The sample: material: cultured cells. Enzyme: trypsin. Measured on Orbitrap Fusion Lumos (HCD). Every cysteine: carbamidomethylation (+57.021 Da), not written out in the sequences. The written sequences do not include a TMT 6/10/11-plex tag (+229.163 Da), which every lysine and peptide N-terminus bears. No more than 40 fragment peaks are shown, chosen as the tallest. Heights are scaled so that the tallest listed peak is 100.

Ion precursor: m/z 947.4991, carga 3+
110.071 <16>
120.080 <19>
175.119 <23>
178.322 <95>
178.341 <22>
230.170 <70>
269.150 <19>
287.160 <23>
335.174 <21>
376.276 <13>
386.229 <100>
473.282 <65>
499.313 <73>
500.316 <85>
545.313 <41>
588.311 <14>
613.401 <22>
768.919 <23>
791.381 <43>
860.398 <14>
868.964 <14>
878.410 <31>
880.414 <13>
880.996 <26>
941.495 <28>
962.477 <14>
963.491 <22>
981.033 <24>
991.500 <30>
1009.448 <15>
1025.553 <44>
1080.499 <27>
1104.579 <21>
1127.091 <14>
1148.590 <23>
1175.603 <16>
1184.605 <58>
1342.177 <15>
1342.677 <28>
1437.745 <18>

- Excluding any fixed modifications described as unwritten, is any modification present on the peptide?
  Yes. Modification(s): deamidation on Q14.

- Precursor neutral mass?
  Applying (m/z − 1.00728) × 3 yields 2839.475 Da.

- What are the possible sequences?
  SLDMDSIIAEVKAQ(+0.98)YEDIANR [very high, 98%]

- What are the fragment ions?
  175.119	y1
473.282	y4
588.311	y5
880.414	y7
1009.448	y8
1080.499	y9
1437.745	y10
768.919	y11++
868.964	y13++
1025.553	y16++
1148.590	y18++
545.313	b3
791.381	b5
878.410	b6
991.500	b7
1104.579	b8
880.996	b12++
981.033	b14++
1127.091	b16++
1184.605	b17++
860.398	b6-H2O
941.495	precursor-H2O+++
230.170	tag ion

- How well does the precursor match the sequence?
  Error in ppm: +2.7 (calculated m/z 947.4966).

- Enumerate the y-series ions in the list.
  y1, y4, y5, y7, y8, y9, y10, y11, y13, y16 and y18.